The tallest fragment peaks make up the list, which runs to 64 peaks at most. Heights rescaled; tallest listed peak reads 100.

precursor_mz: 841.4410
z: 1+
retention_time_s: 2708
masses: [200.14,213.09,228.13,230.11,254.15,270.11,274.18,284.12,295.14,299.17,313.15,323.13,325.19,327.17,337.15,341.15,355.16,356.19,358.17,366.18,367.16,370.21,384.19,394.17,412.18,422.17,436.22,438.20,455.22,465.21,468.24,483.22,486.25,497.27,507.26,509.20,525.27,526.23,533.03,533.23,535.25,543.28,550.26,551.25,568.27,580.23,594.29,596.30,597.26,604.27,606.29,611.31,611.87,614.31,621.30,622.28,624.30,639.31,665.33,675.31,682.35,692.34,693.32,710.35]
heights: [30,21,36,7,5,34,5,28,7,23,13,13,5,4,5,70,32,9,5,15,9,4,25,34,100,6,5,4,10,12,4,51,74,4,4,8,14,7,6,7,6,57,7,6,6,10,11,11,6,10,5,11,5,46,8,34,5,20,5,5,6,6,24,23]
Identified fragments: y3 +AAL (274.18) | y5 +PD (486.25) | y6 +G (543.28) | y7 +A (614.31) | b2 +NI (228.13) | b3 +A (299.17) | b4 +G (356.19) | b6 +PD (568.27) | b7 +A (639.31) | b8 +A (710.35) | y5-H2O (468.24) | y6-H2O (525.27) | y7-H2O (596.30) | b5-NH3 (436.22) | b6-H2O (550.26) | b6-NH3 (551.25) | b7-H2O (621.30) | b7-NH3 (622.28) | b8-H2O (692.34) | b8-NH3 (693.32) | a2 (200.14) | a7 (611.31) | a8 (682.35) | PD internal (213.09) | GPD internal (270.11) | PDA internal (284.12) | AGPD internal (341.15) | PDAA internal (355.16)
First choice: NIAGPDAAL
Estimated probability: 99%
Alternative assignments: -
Modified residues: none
Formula: C36H60N10O13
Mass error: -0.5 ppm

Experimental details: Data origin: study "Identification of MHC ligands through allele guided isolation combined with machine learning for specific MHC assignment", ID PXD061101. Species of origin: Homo sapiens. Experimental condition: strain: LP-1; material: cell line MHC class I immunopeptides; extract: sequential acetonitrile elution (mix). Protease: none. Mass spectrometer: Q Exactive. Fragmentation method: HCD.